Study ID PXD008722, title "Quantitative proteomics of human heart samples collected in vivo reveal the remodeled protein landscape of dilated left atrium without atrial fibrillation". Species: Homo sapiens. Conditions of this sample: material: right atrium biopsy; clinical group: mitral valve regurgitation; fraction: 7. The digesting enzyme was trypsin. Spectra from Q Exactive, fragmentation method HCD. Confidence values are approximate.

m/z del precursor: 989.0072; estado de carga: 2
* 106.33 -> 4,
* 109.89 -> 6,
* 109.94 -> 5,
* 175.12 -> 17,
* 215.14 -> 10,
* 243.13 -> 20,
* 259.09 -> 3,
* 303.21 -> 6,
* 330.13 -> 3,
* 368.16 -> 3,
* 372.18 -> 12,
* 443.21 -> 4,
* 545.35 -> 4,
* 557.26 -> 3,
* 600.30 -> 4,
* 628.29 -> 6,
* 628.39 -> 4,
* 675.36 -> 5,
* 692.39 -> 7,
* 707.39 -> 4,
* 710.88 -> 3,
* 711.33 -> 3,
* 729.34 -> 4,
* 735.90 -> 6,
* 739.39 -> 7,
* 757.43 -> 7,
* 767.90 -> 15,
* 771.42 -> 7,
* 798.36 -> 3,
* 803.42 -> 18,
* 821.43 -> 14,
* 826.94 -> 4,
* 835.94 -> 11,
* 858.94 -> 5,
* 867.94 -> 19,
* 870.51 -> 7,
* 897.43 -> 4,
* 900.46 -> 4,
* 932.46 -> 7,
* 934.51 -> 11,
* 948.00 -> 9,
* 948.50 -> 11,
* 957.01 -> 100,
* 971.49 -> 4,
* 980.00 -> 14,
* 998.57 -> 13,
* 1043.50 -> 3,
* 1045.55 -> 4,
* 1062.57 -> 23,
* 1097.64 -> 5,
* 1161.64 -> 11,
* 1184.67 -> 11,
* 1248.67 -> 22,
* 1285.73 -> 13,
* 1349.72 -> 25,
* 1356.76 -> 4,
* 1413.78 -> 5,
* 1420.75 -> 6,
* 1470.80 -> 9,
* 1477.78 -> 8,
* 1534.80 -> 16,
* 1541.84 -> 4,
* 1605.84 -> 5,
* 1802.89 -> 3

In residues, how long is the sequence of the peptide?
Its length is 18 residues.

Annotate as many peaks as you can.
175.12 y1 | 215.14 a2 | 243.13 b2 | 259.09 int(EE) | 303.21 y2 | 330.13 int(EEA) | 372.18 b3 | 443.21 b4 | 545.35 y4 | 557.26 b6 | 600.30 a7 | 628.29 b7 | 628.39 y5-CH4SO | 675.36 y11++ | 692.39 y5 | 707.39 y13-CH4SO++ | 710.88 y12++ | 711.33 b8-H2O | 729.34 b8 | 735.90 y14-CH4SO++ | 739.39 y13++ | 757.43 y6-CH4SO | 767.90 y14++ | 771.42 y15-CH4SO++ | 798.36 b9-H2O | 803.42 y15++ | 821.43 y6 | 835.94 y16-CH4SO++ | 858.94 y16-H2O++ | 867.94 y16++ | 870.51 y7-CH4SO | 897.43 b10-H2O | 900.46 y17-CH4SO++ | 932.46 y17++ | 934.51 y7 | 957.01 parent-CH4SO++ | 980.00 parent-H2O++ | 998.57 y8-CH4SO | 1043.50 b11 | 1045.55 y8-NH3 | 1062.57 y8 | 1097.64 y9-CH4SO | 1161.64 y9 | 1184.67 y10-CH4SO | 1248.67 y10 | 1285.73 y11-CH4SO | 1349.72 y11 | 1356.76 y12-CH4SO | 1413.78 y13-CH4SO | 1420.75 y12 | 1470.80 y14-CH4SO | 1477.78 y13 | 1534.80 y14 | 1541.84 y15-CH4SO | 1605.84 y15 | 1802.89 b17

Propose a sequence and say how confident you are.
LEEAGGATSVQIEM[+15.9949]NKKR (prob. 0.99)

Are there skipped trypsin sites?
2 (after K16 and K17).

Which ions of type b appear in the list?
b2, b3, b4, b6, b7, b8, b11 and b17.